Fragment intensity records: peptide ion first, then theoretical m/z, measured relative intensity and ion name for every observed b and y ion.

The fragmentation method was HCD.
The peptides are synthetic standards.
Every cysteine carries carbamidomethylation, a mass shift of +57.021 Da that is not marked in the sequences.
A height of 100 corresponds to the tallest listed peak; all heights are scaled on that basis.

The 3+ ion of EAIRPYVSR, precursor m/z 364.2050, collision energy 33
175.119 40 <y1>;
201.087 1 <b2>;
262.151 57 <y2>;
311.171 13 <y5++>;
361.219 57 <y3>;
389.222 100 <y6++>;
445.764 61 <y7++>;
470.272 1 <b4>;
481.283 24 <y8++>;
524.283 41 <y4>;
621.336 85 <y5>

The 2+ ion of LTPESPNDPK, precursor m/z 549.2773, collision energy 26
147.113 1 <y1>;
215.139 12 <b2>;
244.166 15 <y2>;
442.211 100 <y8++>;
492.735 3 <y9++>;
528.266 1 <b5>;
570.288 2 <y5>;
657.320 5 <y6>;
786.363 1 <y7>;
854.389 1 <b8>;
883.416 21 <y8>

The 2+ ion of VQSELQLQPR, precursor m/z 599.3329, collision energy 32
175.119 2 <y1>;
228.134 29 <b2>;
272.172 22 <y2>;
315.166 4 <b3>;
321.190 1 <y5++>;
377.732 1 <y6++>;
400.230 11 <y3>;
444.209 2 <b4>;
513.314 16 <y4>;
549.799 1 <y9++>;
557.293 1 <b5>;
641.373 21 <y5>;
685.352 1 <b6>;
754.457 20 <y6>;
798.436 1 <b7>;
883.500 13 <y7>;
926.494 1 <b8>;
970.532 100 <y8>;
1098.590 2 <y9>

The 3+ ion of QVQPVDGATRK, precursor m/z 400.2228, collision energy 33
147.113 17 <y1>;
228.134 11 <b2>;
266.664 11 <y5++>;
324.177 7 <y6++>;
356.193 13 <b3>;
373.711 4 <y7++>;
404.262 11 <y3>;
422.238 19 <y8++>;
453.246 4 <b4>;
475.299 10 <y4>;
532.320 66 <y5>;
647.347 100 <y6>;
746.416 26 <y7>;
843.468 11 <y8>